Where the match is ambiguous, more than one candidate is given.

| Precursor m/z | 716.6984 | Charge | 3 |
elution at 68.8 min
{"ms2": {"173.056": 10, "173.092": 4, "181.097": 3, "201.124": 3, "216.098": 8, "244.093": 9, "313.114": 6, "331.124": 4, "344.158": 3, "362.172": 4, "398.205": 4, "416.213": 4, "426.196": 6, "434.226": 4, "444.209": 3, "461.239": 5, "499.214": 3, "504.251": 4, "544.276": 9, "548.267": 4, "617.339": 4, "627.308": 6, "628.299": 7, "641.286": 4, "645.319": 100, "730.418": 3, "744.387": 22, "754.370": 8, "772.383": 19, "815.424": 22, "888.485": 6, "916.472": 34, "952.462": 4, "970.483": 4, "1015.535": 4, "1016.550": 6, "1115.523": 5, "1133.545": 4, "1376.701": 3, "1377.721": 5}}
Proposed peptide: DGASLSQIPTYVTAVPNGTEK
How sure: 0.99
Elemental formula: C93H150N24O34
Precursor mass error: -0.6 ppm
Bond coverage: 13 of 20
Species: Sordaria macrospora
Observed mass: 2147.073 Da
Order taken from the database: D1-G2, S6-I8, P9-T10, G18-K21
Peak identities:
645.319 → y6
916.472 → y9
744.387 → y7
815.424 → y8
772.383 → b8
173.056 → b2
244.093 → b3
754.370 → b8-H2O
216.098 → a3
628.299 → y6-NH3
426.196 → b5-H2O
313.114 → b4-H2O
627.308 → y6-H2O
461.239 → int. PTYV
331.124 → b4
362.172 → int. PTY
970.483 → b10
1015.535 → y10
548.267 → y5
173.092 → int. TA
1133.545 → b11
416.213 → y4-H2O
641.286 → b7-H2O
434.226 → y4
201.124 → int. SL
444.209 → b5
1376.701 → y13
344.158 → int. PTY-H2O
499.214 → int. PNGTE
Probable second peptide in the scan: SGDLQQDQIFQSALLQSNR/3 at m/z 716.69, with y4 504.251, y5 617.339, y6 730.418, y8 888.485, y9 1016.550

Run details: Sampled organism(s): Sordaria macrospora. enzyme=trypsin.